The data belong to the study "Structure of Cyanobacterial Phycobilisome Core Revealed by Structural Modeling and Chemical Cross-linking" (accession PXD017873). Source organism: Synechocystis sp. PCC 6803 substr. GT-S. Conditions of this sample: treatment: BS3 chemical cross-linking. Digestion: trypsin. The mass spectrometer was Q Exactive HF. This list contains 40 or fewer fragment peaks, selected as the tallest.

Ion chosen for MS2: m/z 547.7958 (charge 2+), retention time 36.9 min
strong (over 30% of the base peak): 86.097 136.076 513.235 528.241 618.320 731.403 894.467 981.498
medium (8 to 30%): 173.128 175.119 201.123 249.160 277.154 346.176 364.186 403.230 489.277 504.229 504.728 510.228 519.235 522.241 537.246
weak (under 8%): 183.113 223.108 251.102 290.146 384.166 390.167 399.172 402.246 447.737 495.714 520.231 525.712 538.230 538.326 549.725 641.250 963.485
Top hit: ISYLESQVR
Probability: 99%
Could also be: nothing close
Calculated monoisotopic mass: 1093.5768 Da
Precursor mass error: +0.2 ppm
Intensity explained: 71%
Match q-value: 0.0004
Protein: Phycobiliprotein ApcE (apcE, Q55544)
Cleavage: one end was not made by the enzyme
Order not fixed by the main ion series: Q7-V8
Fragment ions: 86.097 = imm(L/I); 136.076 = imm(Y); 173.128 = a2; 175.119 = y1; 183.113 = b2-H2O; 201.123 = b2; 223.108 = int SY-CO; 249.160 = int YL-CO; 251.102 = int SY; 277.154 = int YL; 346.176 = b3-H2O; 364.186 = b3; 402.246 = y3; 447.737 = y7++; 489.277 = y4; 618.320 = y5; 731.403 = y6; 894.467 = y7; 963.485 = y8-H2O; 981.498 = y8